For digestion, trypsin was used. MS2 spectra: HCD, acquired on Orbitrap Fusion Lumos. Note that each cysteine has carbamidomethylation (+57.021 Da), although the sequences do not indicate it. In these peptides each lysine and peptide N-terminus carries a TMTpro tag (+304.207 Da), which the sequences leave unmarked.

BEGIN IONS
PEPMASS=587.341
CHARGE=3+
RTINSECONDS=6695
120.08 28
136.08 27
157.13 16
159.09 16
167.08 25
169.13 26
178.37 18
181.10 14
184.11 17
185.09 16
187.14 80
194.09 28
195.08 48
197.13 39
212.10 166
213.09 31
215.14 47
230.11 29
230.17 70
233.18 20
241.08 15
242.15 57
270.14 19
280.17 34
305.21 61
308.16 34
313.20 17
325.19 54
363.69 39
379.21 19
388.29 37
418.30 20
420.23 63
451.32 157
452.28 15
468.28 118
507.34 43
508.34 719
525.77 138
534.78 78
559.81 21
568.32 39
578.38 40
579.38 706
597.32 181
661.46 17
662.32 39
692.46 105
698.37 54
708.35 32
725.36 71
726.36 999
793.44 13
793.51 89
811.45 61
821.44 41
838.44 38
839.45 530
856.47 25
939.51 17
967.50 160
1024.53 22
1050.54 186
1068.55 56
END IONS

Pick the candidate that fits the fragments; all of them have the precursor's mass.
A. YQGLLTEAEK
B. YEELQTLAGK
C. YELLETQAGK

Option: B; peptide: YEELQTLAGK. How many b and y ions match? 2 for A, 11 for B and 5 for C.

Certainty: very strong, 99%
Assigned peaks: 136.08 immonium Y, 187.14 internal-TL-CO, 197.13 internal-TL-H2O, 212.10 internal-QT-H2O, 215.14 internal-TL, 230.11 internal-QT, 242.15 internal-LQ, 305.21 intact tag, 451.32 y(1), 452.28 y(6)-H2O++, 468.28 b(1), 508.34 y(2), 579.38 y(3), 597.32 b(2), 692.46 y(4), 698.37 a(3), 708.35 b(3)-H2O, 726.36 b(3), 793.51 y(5), 811.45 a(4), 821.44 b(4)-H2O, 839.45 b(4), 939.51 a(5), 967.50 b(5), 1050.54 b(6)-H2O, 1068.55 b(6)